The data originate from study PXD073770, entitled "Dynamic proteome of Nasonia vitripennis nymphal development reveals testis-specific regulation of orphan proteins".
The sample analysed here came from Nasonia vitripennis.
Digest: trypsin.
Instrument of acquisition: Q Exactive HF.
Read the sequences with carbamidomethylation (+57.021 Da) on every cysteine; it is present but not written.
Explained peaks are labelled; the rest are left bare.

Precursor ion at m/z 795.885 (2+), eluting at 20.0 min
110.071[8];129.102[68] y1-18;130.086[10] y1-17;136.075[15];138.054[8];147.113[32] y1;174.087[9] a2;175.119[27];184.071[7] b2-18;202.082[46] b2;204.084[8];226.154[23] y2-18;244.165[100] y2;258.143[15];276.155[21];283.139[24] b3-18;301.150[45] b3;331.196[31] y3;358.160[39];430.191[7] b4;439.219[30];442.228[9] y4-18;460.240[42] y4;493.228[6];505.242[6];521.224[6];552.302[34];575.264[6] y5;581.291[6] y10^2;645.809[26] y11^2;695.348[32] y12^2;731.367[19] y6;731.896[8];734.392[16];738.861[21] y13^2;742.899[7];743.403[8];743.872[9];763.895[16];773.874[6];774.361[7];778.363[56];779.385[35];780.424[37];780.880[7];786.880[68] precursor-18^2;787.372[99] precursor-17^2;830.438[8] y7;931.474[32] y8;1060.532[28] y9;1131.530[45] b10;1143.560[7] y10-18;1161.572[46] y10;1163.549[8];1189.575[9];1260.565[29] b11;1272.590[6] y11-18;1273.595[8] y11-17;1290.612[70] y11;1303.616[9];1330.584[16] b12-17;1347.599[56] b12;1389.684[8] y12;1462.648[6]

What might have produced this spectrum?
NSVETETVRDESPK
ID confidence: 99%

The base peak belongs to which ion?
Ion: y2. m/z: 244.165. Corresponds to the last 2 residues (PK), charge 1+.

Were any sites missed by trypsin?
The enzyme failed to cut after R9, giving a count of 1.

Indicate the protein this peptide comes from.
Fatty acid desaturase domain-containing protein (100114730, A0A7M7T994), residues 17 to 30.

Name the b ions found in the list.
b2, b3, b4, b10, b11 and b12.